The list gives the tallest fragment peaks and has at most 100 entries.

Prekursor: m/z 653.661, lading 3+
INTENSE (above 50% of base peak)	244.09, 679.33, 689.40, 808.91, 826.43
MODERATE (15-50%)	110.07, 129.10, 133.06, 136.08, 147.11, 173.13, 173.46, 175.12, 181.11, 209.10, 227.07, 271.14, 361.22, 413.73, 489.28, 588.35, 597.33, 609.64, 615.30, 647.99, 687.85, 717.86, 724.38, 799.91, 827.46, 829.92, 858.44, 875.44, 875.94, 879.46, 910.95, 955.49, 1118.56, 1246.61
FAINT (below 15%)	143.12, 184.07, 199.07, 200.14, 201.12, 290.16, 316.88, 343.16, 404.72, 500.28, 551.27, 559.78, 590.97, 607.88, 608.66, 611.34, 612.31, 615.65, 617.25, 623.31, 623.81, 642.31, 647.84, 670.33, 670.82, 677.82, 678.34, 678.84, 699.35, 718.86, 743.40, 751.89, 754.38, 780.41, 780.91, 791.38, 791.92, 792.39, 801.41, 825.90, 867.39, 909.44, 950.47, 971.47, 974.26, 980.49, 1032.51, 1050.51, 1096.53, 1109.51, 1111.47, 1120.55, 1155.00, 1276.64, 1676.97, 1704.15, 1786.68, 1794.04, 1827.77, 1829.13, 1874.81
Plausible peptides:
1. DQVK(gg)QQYEHTVQVSR, 99%
Theoretical neutral mass: 1957.9606 Da | Bond coverage: 12 of 14 | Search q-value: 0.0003 | Taxon: Mus musculus | Measured neutral mass: 1957.961 Da
Peaks accounted for: y_1 +R (175.12), y_3 +VS (361.22), y_4 +Q (489.28), y_5 +V (588.35), y_6 +T (689.40), y_7++ +H (413.73), y_8 +E (955.49), y_9 +Y (1118.56), y_9++ (559.78), y_10 +Q (1246.61), y_10++ (623.81), y_11++ +Q (687.85), y_12++ +K(gg) (808.91), y_13++ +V (858.44), b_2 +DQ (244.09), b_3 +V (343.16), y_7-H2O++ (404.72), y_9-NH3++ (551.27), y_10-NH3++ (615.30), y_11-H2O++ (678.84), y_11-NH3++ (679.33), y_12-H2O++ (799.91), b_2-NH3 (227.07), precursor-NH3+++ (647.99), imm(H) (110.07), imm(Y) (136.08)

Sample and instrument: The material is from Mus musculus. Sample details: material: liver tissue; health: hepatocellular carcinoma. Proteins were digested with trypsin. Fragmentation by HCD; spectra measured on Orbitrap Fusion.